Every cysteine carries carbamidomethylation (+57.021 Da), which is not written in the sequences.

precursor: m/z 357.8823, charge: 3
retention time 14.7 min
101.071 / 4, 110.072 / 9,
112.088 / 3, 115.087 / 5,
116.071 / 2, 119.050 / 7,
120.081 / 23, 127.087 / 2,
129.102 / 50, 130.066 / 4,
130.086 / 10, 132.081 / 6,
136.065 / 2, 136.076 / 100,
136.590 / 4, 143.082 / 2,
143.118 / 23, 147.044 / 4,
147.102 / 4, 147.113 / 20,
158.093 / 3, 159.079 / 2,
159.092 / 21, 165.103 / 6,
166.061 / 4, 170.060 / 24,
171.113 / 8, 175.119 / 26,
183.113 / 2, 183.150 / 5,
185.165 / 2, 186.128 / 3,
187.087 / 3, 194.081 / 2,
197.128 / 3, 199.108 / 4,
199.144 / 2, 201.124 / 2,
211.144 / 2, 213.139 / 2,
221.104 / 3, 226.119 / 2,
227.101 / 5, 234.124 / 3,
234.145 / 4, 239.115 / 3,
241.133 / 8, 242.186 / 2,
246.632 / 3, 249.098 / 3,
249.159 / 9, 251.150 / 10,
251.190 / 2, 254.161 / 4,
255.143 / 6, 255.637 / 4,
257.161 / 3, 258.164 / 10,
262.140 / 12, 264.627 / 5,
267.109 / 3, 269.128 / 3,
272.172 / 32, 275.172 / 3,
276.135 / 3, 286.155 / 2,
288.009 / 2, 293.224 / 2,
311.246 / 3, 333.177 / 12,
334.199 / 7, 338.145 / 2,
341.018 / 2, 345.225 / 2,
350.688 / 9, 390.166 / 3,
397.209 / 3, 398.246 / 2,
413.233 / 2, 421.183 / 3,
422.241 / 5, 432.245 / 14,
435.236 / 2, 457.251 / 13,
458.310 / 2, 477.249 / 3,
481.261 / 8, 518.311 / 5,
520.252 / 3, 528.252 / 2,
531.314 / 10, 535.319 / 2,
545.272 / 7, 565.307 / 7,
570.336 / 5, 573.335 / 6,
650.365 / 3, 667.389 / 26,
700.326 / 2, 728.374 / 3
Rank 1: YLKPLGQPR
Assignment confidence: very strong
Molecular formula: C50H82N14O12; Bonds covered: 6 of 8; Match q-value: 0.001; Protein: Uncharacterized protein (CHLRE_10g450450v5, A0A2K3DB52); Species: Chlamydomonas reinhardtii; Measured neutral mass: 1070.625 Da; Order not fixed by the main ion series: Y1-L2, G6-Q7
Assignments: immonium Q = 101.071, immonium R-NH3 = 112.088, immonium Y = 136.076, y2²⁺ = 136.590, y1-NH3 = 158.093, y1 = 175.119, a2 = 249.159, y2-H2O = 254.161, y2-NH3 = 255.143, y2 = 272.172, y6²⁺ = 334.199, y7²⁺ = 398.246, y4 = 457.251, y5 = 570.336, y6-NH3 = 650.365, y6 = 667.389

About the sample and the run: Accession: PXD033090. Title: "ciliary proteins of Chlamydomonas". Organism(s): Chlamydomonas reinhardtii. Sample details: strain: 21gr (CC-1690, mt+); genotype: wild type; material: cilia. The proteins underwent trypsin digestion. Recorded with HCD fragmentation (instrument: Q Exactive HF).